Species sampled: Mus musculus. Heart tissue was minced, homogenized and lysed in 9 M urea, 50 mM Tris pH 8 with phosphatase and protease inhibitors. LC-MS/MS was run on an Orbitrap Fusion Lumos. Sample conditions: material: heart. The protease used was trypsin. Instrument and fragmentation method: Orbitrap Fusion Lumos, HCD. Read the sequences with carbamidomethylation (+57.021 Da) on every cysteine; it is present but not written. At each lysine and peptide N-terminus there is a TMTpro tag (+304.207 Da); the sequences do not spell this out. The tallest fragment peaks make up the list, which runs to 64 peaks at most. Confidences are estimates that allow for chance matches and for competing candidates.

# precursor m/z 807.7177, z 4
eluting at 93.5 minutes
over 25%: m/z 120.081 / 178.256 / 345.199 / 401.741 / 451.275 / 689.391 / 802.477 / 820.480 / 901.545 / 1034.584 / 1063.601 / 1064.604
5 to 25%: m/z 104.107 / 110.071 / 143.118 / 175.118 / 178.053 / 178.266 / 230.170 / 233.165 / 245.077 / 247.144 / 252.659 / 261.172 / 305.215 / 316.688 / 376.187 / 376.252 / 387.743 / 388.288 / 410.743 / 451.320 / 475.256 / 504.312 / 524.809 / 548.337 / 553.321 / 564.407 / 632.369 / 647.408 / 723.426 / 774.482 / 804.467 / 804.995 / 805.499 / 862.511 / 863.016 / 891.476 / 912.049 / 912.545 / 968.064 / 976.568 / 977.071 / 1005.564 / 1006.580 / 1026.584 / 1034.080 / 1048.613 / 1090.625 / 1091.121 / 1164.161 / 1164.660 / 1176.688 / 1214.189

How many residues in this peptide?
Residue count: 24.

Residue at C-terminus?
Arginine, R.

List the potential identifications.
AQQGIVFLDEVDKIGSVPGIHQLR (near certain, 99%)

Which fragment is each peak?
y1 175.118; y4 553.321; y6 723.426; y7 820.480; y7 2+ 410.743; y9 1006.580; y10 1063.601; y11 1176.688; y12 2+ 804.995; y13 2+ 862.511; y14 2+ 912.049; y15 2+ 976.568; y16 2+ 1034.080; y17 2+ 1090.625; y18 2+ 1164.161; b1 376.252; b2 504.312; b3 632.369; b4 689.391; b5 802.477; b6 901.545; b7 1048.613; b13 2+ 1026.584; a5 774.482; int(DE) 245.077; int(VF) 247.144; int(FLD) 376.187; int(VFLD) 475.256; int(DK) 548.337; int(VDK) 647.408; Imm-H 110.071; Imm-F 120.081; intact tag 305.215; y12 2+ isotope 805.499; y13 2+ isotope 863.016; y14 2+ isotope 912.545; y15 2+ isotope 977.071; y16 2+ isotope 1034.584; y10 isotope 1064.604; y17 2+ isotope 1091.121